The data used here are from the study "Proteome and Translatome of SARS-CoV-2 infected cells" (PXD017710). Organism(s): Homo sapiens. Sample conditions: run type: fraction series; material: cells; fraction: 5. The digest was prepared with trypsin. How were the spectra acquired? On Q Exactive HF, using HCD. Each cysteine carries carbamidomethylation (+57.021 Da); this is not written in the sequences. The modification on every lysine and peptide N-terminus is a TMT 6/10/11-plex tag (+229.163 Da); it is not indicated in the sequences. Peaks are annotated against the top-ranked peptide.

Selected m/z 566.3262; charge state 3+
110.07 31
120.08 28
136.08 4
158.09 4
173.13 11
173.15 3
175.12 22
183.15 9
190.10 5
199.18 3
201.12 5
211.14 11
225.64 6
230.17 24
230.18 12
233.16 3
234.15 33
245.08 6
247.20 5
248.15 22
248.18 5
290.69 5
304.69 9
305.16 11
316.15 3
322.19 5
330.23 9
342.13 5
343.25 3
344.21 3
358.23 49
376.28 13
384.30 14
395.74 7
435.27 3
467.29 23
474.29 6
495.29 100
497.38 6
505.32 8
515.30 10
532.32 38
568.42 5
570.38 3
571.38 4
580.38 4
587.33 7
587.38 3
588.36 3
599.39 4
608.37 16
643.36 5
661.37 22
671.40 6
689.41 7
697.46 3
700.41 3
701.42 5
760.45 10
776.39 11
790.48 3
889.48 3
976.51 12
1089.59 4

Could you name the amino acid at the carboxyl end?
Arginine, R.

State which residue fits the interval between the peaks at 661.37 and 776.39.
The gap is 115.02, which matches aspartate (D), residue mass 115.03.

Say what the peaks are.
b2+ 495.29
b1+ 358.23
y4+ 532.32
imm H 110.07
imm F 120.08
tag ion 230.17
a2+ 467.29
y1+ 175.12
b2++ 248.15
y5+ 661.37
b3+ 608.37
y8+ 976.51
y2-NH3+ 305.16
internal PL 211.14
y6+ 776.39
internal LS-CO 173.13
y4-NH3+ 515.30
b3++ 304.69
a1+ 330.23
internal PL-CO 183.15
b5-H2O++ 395.74
internal DE 245.08
internal LS 201.12
y5-H2O+ 643.36
internal DEP 342.13
y2+ 322.19
y9+ 1089.59
y1-NH3+ 158.09
a3+ 580.38
y3+ 435.27
internal SID 316.15
b5-H2O+ 790.48
y7+ 889.48

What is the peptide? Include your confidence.
QHLLSIDEPLFR
Reliability: high

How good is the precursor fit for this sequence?
The expected m/z is 566.3243, making the error +3.3 ppm.

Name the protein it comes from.
E3 ubiquitin-protein ligase RNF213 (RNF213, Q63HN8), residues 748 to 759.